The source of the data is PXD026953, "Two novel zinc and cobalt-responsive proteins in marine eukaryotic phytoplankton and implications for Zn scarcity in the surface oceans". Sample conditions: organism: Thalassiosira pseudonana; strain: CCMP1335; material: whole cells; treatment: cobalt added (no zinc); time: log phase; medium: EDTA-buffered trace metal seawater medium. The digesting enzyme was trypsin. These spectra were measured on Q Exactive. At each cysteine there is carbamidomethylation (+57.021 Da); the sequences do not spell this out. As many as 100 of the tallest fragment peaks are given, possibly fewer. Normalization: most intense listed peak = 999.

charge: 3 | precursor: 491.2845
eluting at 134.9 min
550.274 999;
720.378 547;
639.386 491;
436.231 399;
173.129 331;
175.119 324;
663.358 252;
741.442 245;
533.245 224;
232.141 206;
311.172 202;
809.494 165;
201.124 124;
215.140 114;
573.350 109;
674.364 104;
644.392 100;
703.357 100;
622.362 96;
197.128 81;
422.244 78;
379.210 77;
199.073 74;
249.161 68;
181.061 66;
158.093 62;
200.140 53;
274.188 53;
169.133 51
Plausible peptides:
1. SLKPVNIGINGFGR (99%)
Modified residues: none | Theoretical neutral mass: 1470.8307 Da | Mass error: +0.7 ppm | Order not fixed by the main ion series: S1-L2, K3-N6
Ions assigned: 158.09 -> y1-NH3, 169.13 -> int PV-CO, 173.13 -> a2, 175.12 -> y1, 197.13 -> int PV, 201.12 -> b2, 232.14 -> y2, 311.17 -> int PVN, 379.21 -> y3, 436.23 -> y4, 533.25 -> y5-NH3, 550.27 -> y5, 622.36 -> b6-NH3, 639.39 -> b6, 663.36 -> y6, 703.36 -> y7-NH3, 720.38 -> y7, 809.49 -> b8